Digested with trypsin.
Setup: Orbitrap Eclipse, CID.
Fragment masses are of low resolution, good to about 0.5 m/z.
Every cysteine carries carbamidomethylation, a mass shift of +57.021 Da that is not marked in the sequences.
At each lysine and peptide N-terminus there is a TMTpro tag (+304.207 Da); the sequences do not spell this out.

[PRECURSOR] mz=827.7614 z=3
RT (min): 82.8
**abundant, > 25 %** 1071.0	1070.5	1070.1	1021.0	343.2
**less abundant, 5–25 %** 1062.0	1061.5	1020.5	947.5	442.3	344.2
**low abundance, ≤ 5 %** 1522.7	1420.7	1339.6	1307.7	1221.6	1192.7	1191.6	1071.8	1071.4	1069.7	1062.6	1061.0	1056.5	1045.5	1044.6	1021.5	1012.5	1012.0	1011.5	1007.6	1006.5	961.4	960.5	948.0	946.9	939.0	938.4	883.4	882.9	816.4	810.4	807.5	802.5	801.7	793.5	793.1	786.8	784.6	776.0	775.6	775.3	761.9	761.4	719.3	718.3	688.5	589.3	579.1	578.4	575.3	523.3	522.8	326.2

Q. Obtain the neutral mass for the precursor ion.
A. From (m/z − 1.00728) × 3 we get 2480.262 Da.

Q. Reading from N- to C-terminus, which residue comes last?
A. Arginine, symbol R.

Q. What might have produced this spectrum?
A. NGVLLNEFDNTGGQEFVPAR 0.99

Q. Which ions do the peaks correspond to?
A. 343.2 (y3); 442.3 (y4); 575.3 (b3); 589.3 (y5); 688.5 (b4); 719.3 (y13^2); 761.4 (b11^2); 947.5 (b15^2); 960.5 (y9); 961.4 (y9 M+1); 1021.0 (b16^2); 1044.6 (b7); 1045.5 (b7 M+1); 1061.5 (y10); 1070.5 (b17^2); 1191.6 (b8)